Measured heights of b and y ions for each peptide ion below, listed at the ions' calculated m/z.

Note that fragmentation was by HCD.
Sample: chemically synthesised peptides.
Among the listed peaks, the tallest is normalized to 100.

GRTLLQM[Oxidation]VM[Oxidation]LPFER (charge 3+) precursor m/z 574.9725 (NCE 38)
158.092 [4] <b3^2+> | 175.119 [37] <y1> | 214.130 [3] <b2> | 226.119 [3] <y3^2+> | 271.176 [6] <b5^2+> | 274.645 [11] <y4^2+> | 304.162 [5] <y2> | 315.178 [3] <b3> |
335.206 [13] <b6^2+> | 408.723 [18] <b7^2+> | 428.262 [19] <b4> | 451.230 [13] <y3> | 458.258 [2] <b8^2+> | 541.346 [39] <b5> | 548.283 [100] <y4> | 661.367 [40] <y5> |
669.404 [48] <b6> | 808.402 [22] <y6> | 816.440 [24] <b7> | 907.471 [6] <y7> | 915.508 [6] <b8> | 1062.543 [1] <b9>

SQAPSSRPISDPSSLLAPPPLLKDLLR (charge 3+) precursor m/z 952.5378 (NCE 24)
175.119 [3] <y1> | 216.098 [4] <b2> | 287.135 [5] <b3> | 401.287 [2] <y3> | 484.319 [3] <y8^2+> | 532.845 [5] <y9^2+> | 581.371 [100] <y10^2+> | 616.890 [18] <y11^2+> |
673.432 [3] <y12^2+> | 699.336 [9] <b14^2+> | 714.353 [3] <b7> | 755.878 [27] <b15^2+> | 812.420 [37] <b16^2+> | 847.939 [54] <b17^2+> | 865.532 [10] <y16^2+> | 896.465 [6] <b18^2+> |
1064.683 [10] <y9> | 1126.549 [11] <b11> | 1161.735 [89] <y10> | 1232.772 [16] <y11> | 1345.857 [3] <y12> | 1623.834 [4] <b16> | 1694.871 [16] <b17>

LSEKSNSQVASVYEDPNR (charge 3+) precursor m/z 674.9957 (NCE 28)
175.119 [3] <y1> | 201.123 [7] <b2> | 289.162 [1] <y2> | 330.166 [1] <b3> | 330.172 [1] <b6^2+> | 373.688 [3] <b7^2+> | 386.215 [61] <y3> | 397.177 [8] <y6^2+> |
437.717 [27] <b8^2+> | 446.712 [2] <y7^2+> | 458.261 [2] <b4> | 487.251 [20] <b9^2+> | 490.228 [2] <y8^2+> | 501.242 [21] <y4> | 522.770 [7] <b10^2+> | 566.286 [8] <b11^2+> |
615.820 [1] <b12^2+> | 630.284 [33] <y5> | 639.310 [1] <y11^2+> | 659.336 [2] <b6> | 697.352 [1] <b13^2+> | 746.368 [4] <b7> | 793.348 [100] <y6> | 847.411 [1] <y15^2+> |
874.427 [37] <b8> | 892.416 [20] <y7> | 911.932 [1] <y16^2+> | 973.495 [10] <b9> | 979.448 [48] <y8> | 1044.532 [5] <b10> | 1050.485 [30] <y9> | 1131.564 [5] <b11> |
1149.553 [5] <y10> | 1230.632 [4] <b12>

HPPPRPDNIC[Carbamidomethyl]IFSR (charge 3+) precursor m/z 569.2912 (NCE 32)
175.119 [2] <y1> | 235.119 [23] <b2> | 262.151 [1] <y2> | 341.671 [1] <y5^2+> | 399.206 [1] <b7^2+> | 409.219 [2] <y3> | 522.303 [3] <y4> | 592.785 [1] <b10^2+> |
639.325 [1] <y10^2+> | 649.327 [1] <b11^2+> | 682.334 [4] <y5> | 687.851 [24] <y11^2+> | 736.377 [85] <y12^2+> | 784.904 [100] <y13^2+> | 795.418 [1] <y6> | 909.461 [7] <y7> |
1121.541 [3] <y9> | 1297.647 [1] <b11>

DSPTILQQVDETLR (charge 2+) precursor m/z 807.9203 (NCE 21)
175.119 [4] <y1> | 203.066 [1] <b2> | 288.203 [3] <y2> | 300.119 [1] <b3> | 389.251 [7] <y3> | 401.167 [8] <b4> | 494.757 [1] <y8^2+> | 514.251 [18] <b5> |
518.293 [5] <y4> | 551.299 [1] <y9^2+> | 607.841 [2] <y10^2+> | 627.335 [19] <b6> | 633.320 [14] <y5> | 706.891 [100] <y12^2+> | 732.389 [12] <y6> | 750.407 [3] <y13^2+> |
755.393 [7] <b7> | 860.447 [18] <y7> | 883.452 [4] <b8> | 982.520 [5] <b9> | 988.506 [25] <y8> | 1097.547 [1] <b10> | 1101.590 [36] <y9> | 1214.674 [5] <y10> |
1226.590 [2] <b11> | 1315.722 [2] <y11> | 1327.638 [1] <b12> | 1412.774 [1] <y12> | 1440.722 [1] <b13>

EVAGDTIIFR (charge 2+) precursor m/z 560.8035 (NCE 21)
175.119 [12] <y1> | 229.118 [44] <b2> | 300.155 [8] <b3> | 322.187 [38] <y2> | 325.205 [1] <y5^2+> | 357.177 [2] <b4> | 382.719 [1] <y6^2+> | 411.229 [1] <y7^2+> |
435.271 [54] <y3> | 446.748 [36] <y8^2+> | 472.204 [3] <b5> | 496.282 [4] <y9^2+> | 548.355 [28] <y4> | 573.251 [2] <b6> | 649.403 [39] <y5> | 686.336 [2] <b7> |
764.430 [20] <y6> | 799.420 [1] <b8> | 821.452 [51] <y7> | 892.489 [100] <y8> | 946.488 [1] <b9> | 991.557 [1] <y9>

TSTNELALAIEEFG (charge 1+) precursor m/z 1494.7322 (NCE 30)
646.304 [51] <b6> | 717.341 [100] <b7> | 830.425 [79] <b8> | 901.463 [46] <b9>

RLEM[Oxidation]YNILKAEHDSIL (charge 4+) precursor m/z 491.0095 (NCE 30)
132.102 [99] <y1> | 245.186 [4] <y2> | 270.192 [11] <b2> | 273.639 [4] <b4^2+> | 399.235 [30] <b3> | 412.192 [14] <b6^2+> | 447.245 [3] <y4> | 468.734 [8] <b7^2+> |
505.598 [17] <b12^3+> | 513.285 [3] <y9^2+> | 543.940 [86] <b13^3+> | 546.270 [45] <b4> | 564.615 [3] <y14^3+> | 569.827 [3] <y10^2+> | 572.951 [100] <b14^3+> | 602.310 [4] <y15^3+> |
610.645 [3] <b15^3+> | 626.848 [5] <y11^2+> | 689.363 [8] <b11^2+> | 708.380 [5] <y12^2+> | 709.334 [9] <b5> | 757.893 [9] <b12^2+> | 815.406 [3] <b13^2+> | 823.377 [18] <b6> |
858.922 [15] <b14^2+> | 912.479 [4] <y8> | 936.461 [11] <b7> | 1049.545 [4] <b8>

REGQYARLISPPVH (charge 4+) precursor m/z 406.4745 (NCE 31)
156.077 [100] <y1> | 225.129 [13] <y4^2+> | 236.119 [1] <b4^2+> | 255.145 [5] <y2> | 268.645 [1] <y5^2+> | 286.151 [4] <b2> | 287.816 [1] <b7^3+> | 343.172 [9] <b3> |
352.198 [23] <y3> | 431.220 [29] <b7^2+> | 449.251 [28] <y4> | 459.780 [1] <y8^2+> | 471.231 [14] <b4> | 487.762 [19] <b8^2+> | 495.298 [7] <y9^2+> | 536.283 [10] <y5> |
544.304 [19] <b9^2+> | 576.830 [7] <y10^2+> | 587.820 [14] <b10^2+> | 634.294 [2] <b5> | 636.346 [2] <b11^2+>